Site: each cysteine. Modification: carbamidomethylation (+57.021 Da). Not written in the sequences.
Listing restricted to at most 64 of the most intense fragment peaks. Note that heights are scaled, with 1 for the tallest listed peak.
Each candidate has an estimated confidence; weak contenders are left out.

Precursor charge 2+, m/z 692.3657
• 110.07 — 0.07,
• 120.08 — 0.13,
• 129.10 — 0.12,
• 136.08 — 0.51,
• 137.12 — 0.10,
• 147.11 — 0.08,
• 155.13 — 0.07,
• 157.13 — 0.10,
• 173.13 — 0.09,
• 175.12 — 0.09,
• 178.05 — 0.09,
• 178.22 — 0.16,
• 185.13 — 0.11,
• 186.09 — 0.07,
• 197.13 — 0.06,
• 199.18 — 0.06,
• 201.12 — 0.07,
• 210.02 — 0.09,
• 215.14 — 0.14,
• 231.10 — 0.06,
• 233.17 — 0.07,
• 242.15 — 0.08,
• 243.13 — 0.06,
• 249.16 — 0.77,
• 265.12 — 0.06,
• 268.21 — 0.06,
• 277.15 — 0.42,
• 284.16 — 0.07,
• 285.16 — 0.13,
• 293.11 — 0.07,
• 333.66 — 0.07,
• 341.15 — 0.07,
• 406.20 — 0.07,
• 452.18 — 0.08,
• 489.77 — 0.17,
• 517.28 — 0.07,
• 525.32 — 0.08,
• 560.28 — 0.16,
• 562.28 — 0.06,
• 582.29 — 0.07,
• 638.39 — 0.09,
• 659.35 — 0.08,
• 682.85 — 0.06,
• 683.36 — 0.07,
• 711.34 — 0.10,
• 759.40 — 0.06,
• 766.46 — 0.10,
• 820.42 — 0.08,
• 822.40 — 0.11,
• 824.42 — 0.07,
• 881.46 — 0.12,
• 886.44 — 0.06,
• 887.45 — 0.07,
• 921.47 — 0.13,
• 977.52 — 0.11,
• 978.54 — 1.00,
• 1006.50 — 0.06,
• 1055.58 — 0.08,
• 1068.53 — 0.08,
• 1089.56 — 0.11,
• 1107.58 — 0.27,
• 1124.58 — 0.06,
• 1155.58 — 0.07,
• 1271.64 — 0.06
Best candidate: LYEPDQLQELK(+8), 0.99
Calculated mass: 1382.7173 Da; Precursor mass error: -0.3 ppm; Explained intensity: 56%; Cleavages seen: 7 of 10; Source protein: Constitutive coactivator of PPAR-gamma-like protein 1 (FAM120A, Q9NZB2); Location: 748-758
Peak annotations:
  136.08 immonium Y
  137.12 y1-H2O
  155.13 y1
  215.14 internal EL-CO
  242.15 internal QL
  243.13 internal EL
  249.16 a2
  265.12 internal YE-CO
  268.21 y2
  277.15 b2
  293.11 internal YE
  341.15 internal PDQ
  406.20 b3
  489.77 y8(2+)
  525.32 y4
  582.29 internal PDQLQ
  638.39 y5
  683.36 precursor-H2O(2+)
  711.34 internal PDQLQE
  766.46 y6
  978.54 y8
  1089.56 y9-H2O
  1107.58 y9

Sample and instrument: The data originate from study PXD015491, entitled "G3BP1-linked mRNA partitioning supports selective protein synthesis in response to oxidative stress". Organism(s): Homo sapiens. Proteolysis was carried out with trypsin. Acquired on Orbitrap Fusion Lumos with HCD.